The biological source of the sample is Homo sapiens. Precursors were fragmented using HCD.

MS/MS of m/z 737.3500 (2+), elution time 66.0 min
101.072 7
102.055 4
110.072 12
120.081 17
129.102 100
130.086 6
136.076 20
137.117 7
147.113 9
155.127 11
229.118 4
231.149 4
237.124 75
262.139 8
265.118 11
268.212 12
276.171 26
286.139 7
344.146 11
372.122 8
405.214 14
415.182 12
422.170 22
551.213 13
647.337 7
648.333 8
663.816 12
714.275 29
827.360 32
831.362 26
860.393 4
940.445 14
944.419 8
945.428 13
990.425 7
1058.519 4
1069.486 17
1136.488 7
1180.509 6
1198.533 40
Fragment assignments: 102.055 [E immonium], 120.081 [F immonium], 129.102 [y1-18], 130.086 [y1-17], 136.076 [Y immonium], 147.113 [y1], 262.139 [y2], 276.171 [b2], 405.214 [b3], 422.170 [y3], 551.213 [y4], 647.337 [b5], 663.816 [y10(2+)], 714.275 [y5], 827.360 [y6], 940.445 [y7], 1069.486 [y8], 1180.509 [y9-18], 1198.533 [y9]
Sequence: FKEEIIYEC(cam)DK
Estimated confidence: 99%
Could also be: none close
Monoisotopic mass: 1472.6857 Da | Precursor mass error: -0.2 ppm | Protein: C4b-binding protein alpha chain (C4BPA, P04003) | Residues: 446-456 | Order not shown by the fragments: none